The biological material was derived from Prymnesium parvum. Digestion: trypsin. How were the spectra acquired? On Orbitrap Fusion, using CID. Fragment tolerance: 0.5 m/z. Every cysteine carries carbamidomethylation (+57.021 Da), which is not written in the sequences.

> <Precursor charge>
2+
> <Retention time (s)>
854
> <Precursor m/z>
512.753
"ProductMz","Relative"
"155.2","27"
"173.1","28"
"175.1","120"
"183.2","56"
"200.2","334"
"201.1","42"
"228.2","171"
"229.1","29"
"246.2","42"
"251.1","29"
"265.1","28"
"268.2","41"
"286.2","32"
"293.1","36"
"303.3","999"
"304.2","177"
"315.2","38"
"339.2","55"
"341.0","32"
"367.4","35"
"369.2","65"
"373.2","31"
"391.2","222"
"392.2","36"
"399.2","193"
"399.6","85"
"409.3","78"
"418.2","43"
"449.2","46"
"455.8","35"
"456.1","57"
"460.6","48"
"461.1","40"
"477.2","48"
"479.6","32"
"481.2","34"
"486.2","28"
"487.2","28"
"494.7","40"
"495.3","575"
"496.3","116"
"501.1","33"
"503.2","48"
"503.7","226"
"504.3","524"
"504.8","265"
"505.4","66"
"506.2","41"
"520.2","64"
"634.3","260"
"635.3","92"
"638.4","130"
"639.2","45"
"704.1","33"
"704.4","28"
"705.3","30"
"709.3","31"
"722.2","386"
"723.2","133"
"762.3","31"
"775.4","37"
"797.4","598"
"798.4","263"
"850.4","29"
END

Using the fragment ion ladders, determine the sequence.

Precursor m/z 512.753, charge 2+, neutral mass 1023.491 Da.

From a start of water plus a proton (19.018), the y ions read from the C-terminal end:
y1 175.1: +156.1 = R
y2 303.3: +128.2 = K/Q
y3 418.2: +114.9 = D
y5 634.3: +216.1 = a mass that would fit D + T, or E + S
y6 797.4: +163.1 = Y
The gap from the last y ion to the whole peptide (MH+) is 227.1, which corresponds to a mass that would fit A + R, or K/Q + V, or L/I + N

b series (read from the N-terminus; start 1.007, a proton):
b2 228.2: +227.2 = a mass that would fit A + R, or K/Q + V, or L/I + N
b3 391.2: +163.0 = Y
b4 520.2: +129.0 = E
b6 722.2: +202.0 = a mass that would fit A + M, or D + S, or T + T
b7 850.4: +128.2 = K/Q
From: last b ion; to: whole peptide (MH+ - H2O); difference: 156.1 = R

Joining the ladders at b 520.2 and y 418.2: 87.1 = S

Together the steps give {227.2}YESD(K/Q)R, with each open stretch written as its mass.

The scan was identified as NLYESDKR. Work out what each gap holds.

NL accounts for the 227.2 gap (calc. 227.127).
The peptide's calculated mass is 1023.499 Da.

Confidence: 0.99
Identified fragments: 175.1 (y1), 303.3 (y2), 418.2 (y3), 634.3 (y5), 797.4 (y6), 399.2 (y6++), 228.2 (b2), 391.2 (b3), 520.2 (b4), 722.2 (b6), 850.4 (b7), 286.2 (y2-NH3), 373.2 (b3-H2O), 503.2 (b4-NH3), 200.2 (a2), 503.7 (precursor-H2O++), 392.2 (b3 isotope), 635.3 (y5 isotope), 723.2 (b6 isotope), 798.4 (y6 isotope)